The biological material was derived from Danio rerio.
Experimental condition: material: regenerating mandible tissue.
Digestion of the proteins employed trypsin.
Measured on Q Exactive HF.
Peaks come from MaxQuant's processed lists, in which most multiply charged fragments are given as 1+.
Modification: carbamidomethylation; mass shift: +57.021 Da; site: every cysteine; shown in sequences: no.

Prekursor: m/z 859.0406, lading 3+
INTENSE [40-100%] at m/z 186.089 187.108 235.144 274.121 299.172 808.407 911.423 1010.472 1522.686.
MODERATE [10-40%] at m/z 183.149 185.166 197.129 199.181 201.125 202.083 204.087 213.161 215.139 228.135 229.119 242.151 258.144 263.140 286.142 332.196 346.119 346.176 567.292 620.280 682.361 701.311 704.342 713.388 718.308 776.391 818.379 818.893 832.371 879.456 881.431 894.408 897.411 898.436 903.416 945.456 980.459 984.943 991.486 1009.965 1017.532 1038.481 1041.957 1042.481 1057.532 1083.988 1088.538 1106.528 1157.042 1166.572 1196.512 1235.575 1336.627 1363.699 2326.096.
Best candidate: GQCFNM(+15.99)WIDLCRPFNPTCDK
How sure: high
Other possibilities: -
Calculated monoisotopic mass: 2574.0912 Da; Error: +3.4 ppm; Intensity explained: 20%; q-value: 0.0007; Neutral mass: 2574.100 Da
Peak identities: 186.089 [b2], 346.119 [b3], 620.280 [y5], 704.342 [y11^2], 818.379 [y13^2], 911.423 [y14^2], 984.943 [y15^2], 1009.965 [y16-CH4SO^2], 1041.957 [y16^2], 1522.686 [y12]